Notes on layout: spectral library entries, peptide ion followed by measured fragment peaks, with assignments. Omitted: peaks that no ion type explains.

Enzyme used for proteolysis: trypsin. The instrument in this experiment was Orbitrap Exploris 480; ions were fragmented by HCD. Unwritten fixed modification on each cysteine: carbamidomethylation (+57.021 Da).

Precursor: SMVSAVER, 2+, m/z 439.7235
pico 102.05 intens. 9 [imm. E];
pico 104.05 intens. 6 [imm. M];
pico 175.12 intens. 20 [y1];
pico 191.08 intens. 79 [a2];
pico 219.08 intens. 52 [b2];
pico 304.16 intens. 4 [y2];
pico 318.15 intens. 6 [b3];
pico 403.23 intens. 6 [y3];
pico 474.27 intens. 20 [y4];
pico 561.30 intens. 100 [y5];
pico 660.37 intens. 96 [y6]
P(correct): 99%

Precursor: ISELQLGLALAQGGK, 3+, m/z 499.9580
pico 101.07 intens. 46 [imm. Q];
pico 129.10 intens. 48 [y1-H2O];
pico 147.11 intens. 22 [y1];
pico 173.13 intens. 19 [a2];
pico 201.12 intens. 27 [b2];
pico 242.15 intens. 39 [GLA internal];
pico 261.16 intens. 40 [y3];
pico 312.16 intens. 12 [b3-H2O];
pico 330.17 intens. 23 [b3];
pico 371.20 intens. 17 [y4-H2O];
pico 372.19 intens. 12 [y4-NH3];
pico 389.22 intens. 26 [y4];
pico 443.25 intens. 16 [b4];
pico 460.25 intens. 77 [y5];
pico 553.29 intens. 13 [b5-H2O];
pico 571.31 intens. 32 [b5];
pico 573.34 intens. 93 [y6];
pico 644.37 intens. 100 [y7];
pico 741.42 intens. 42 [b7];
pico 757.46 intens. 20 [y8];
pico 814.48 intens. 50 [y9];
pico 854.50 intens. 13 [b8]
P(correct): 99%

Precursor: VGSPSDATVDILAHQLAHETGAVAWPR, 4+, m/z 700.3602
pico 101.07 intens. 14 [imm. Q];
pico 102.05 intens. 16 [imm. E];
pico 110.07 intens. 29 [imm. H];
pico 129.10 intens. 31 [a2];
pico 157.10 intens. 100 [b2];
pico 175.12 intens. 42 [y1];
pico 244.13 intens. 40 [b3];
pico 300.12 intens. 22 [PSD internal];
pico 458.25 intens. 17 [y3];
pico 529.29 intens. 28 [y4];
pico 628.35 intens. 18 [y5];
pico 718.38 intens. 14 [y13^2+];
pico 756.42 intens. 34 [y7];
pico 786.91 intens. 39 [y14^2+];
pico 822.42 intens. 32 [y15^2+];
pico 822.93 intens. 36 [y15^2+ 13C];
pico 852.44 intens. 52 [y24^3+];
pico 857.46 intens. 56 [y8];
pico 878.97 intens. 33 [y16^2+];
pico 929.43 intens. 17 [b10];
pico 986.51 intens. 26 [y9];
pico 993.02 intens. 39 [y18^2+];
pico 1042.56 intens. 25 [y19^2+];
pico 1093.08 intens. 26 [y20^2+]
P(correct): 99%

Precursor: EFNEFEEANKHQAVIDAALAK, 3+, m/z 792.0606
pico 102.06 intens. 34 [a1];
pico 120.08 intens. 39 [imm. F];
pico 129.10 intens. 45 [y1-H2O];
pico 147.11 intens. 40 [y1];
pico 218.15 intens. 35 [y2];
pico 249.12 intens. 100 [a2];
pico 277.12 intens. 35 [b2];
pico 315.13 intens. 55 [EAN internal];
pico 373.15 intens. 59 [b3-H2O];
pico 391.16 intens. 24 [b3];
pico 402.27 intens. 26 [y4];
pico 473.31 intens. 27 [y5];
pico 502.19 intens. 27 [b4-H2O];
pico 588.33 intens. 23 [y6];
pico 854.46 intens. 37 [y16^2+];
pico 871.53 intens. 37 [y9];
pico 927.98 intens. 38 [y17^2+];
pico 999.59 intens. 23 [y10];
pico 1049.54 intens. 33 [y19^2+];
pico 1136.64 intens. 25 [y11]
P(correct): 99%